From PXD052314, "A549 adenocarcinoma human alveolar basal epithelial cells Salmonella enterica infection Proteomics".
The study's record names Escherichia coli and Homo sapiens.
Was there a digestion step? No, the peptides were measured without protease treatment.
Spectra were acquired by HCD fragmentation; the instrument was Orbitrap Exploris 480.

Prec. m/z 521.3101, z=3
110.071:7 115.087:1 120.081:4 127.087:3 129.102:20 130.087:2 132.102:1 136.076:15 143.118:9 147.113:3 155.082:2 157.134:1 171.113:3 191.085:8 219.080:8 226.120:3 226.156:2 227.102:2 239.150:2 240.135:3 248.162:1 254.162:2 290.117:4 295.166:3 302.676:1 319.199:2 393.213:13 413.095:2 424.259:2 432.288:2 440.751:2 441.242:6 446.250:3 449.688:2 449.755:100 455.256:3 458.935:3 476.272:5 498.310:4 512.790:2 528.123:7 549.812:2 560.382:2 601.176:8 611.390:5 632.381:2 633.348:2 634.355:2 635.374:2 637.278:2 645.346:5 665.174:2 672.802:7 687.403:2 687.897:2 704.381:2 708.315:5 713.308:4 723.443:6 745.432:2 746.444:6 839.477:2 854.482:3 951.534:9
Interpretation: AVQKAIPMYKIATK
Confidence: 0.99
Next best: none found
Mods: none; Chemical formula: C72H124N18O18S; Monoisotopic mass: 1560.9062 Da; Share of listed intensity explained: 29%; Bonds covered: 11 of 13; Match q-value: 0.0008; Protein match: V-type proton ATPase subunit E 1 (ATP6V1E1, P36543); Location: 147-160
Peaks accounted for: 147.113 is y1 | 248.162 is y2 | 319.199 is y3 | 432.288 is y4 | 560.382 is y5 | 723.443 is y6 | 854.482 is y7 | 951.534 is y8 | 476.272 is y8++ | 632.381 is y11++ | 171.113 is b2 | 498.310 is b5 | 611.390 is b6 | 839.477 is b8 | 129.102 is y1-H2O | 130.087 is y1-NH3 | 687.403 is y12-H2O++ | 687.897 is y12-NH3++ | 143.118 is a2 | 633.348 is int PMYKI | 704.381 is int PMYKIA | 136.076 is immonium Y